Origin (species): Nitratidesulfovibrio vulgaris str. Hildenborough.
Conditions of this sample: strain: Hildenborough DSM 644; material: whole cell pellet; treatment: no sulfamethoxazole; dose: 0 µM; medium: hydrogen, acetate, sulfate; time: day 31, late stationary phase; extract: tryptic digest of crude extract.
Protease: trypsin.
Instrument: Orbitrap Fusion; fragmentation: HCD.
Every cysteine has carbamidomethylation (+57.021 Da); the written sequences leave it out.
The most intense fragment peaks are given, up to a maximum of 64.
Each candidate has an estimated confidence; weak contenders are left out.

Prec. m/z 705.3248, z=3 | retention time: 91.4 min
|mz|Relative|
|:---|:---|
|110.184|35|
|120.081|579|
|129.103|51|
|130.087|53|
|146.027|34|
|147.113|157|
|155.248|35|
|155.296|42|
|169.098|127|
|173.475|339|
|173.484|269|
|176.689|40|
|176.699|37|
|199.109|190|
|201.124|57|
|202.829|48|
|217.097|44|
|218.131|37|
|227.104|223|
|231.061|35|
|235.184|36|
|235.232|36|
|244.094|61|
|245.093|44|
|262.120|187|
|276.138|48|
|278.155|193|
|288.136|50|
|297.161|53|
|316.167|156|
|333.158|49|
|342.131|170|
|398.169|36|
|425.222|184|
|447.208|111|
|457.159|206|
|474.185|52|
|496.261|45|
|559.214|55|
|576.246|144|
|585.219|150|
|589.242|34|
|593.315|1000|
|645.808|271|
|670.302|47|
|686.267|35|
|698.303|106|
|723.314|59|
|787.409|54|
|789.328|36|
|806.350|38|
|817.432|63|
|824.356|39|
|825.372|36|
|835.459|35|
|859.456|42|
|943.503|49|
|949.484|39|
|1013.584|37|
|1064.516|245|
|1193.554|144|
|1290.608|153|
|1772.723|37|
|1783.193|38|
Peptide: FNADAGFTPEDDQLPAFMK
Certainty: confident, 99%
Chemical formula: C95H136N22O31S | Calculated monoisotopic mass: 2112.9463 Da | Explained intensity: 75% | Bond coverage: 13 of 18 | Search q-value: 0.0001 | Protein: Aldehyde:ferredoxin oxidoreductase, tungsten-containing (aor, Q72CV4) | Measured neutral mass: 2112.953 Da | Order not fixed by the main ion series: F1-N2, D4-G6, D12-L14
Fragment annotation: immonium F at 120.081 | y1-H2O+ at 129.103 | y1-NH3+ at 130.087 | y1+ at 147.113 | internal PA at 169.098 | internal TP at 199.109 | internal PE at 227.104 | internal DD at 231.061 | internal DQ at 244.094 | b2-NH3+ at 245.093 | b2+ at 262.120 | y2+ at 278.155 | y5++ at 297.161 | internal PAF at 316.167 | b3+ at 333.158 | internal PED at 342.131 | y3+ at 425.222 | internal PAFM at 447.208 | internal PEDD at 457.159 | y4+ at 496.261 | b6-NH3+ at 559.214 | b6+ at 576.246 | internal PEDDQ at 585.219 | y5+ at 593.315 | y11++ at 645.808 | internal PEDDQL at 698.303 | b7+ at 723.314 | b8-H2O+ at 806.350 | y7-NH3+ at 817.432 | b8+ at 824.356 | y8+ at 949.484 | y9+ at 1064.516 | y10+ at 1193.554 | y11+ at 1290.608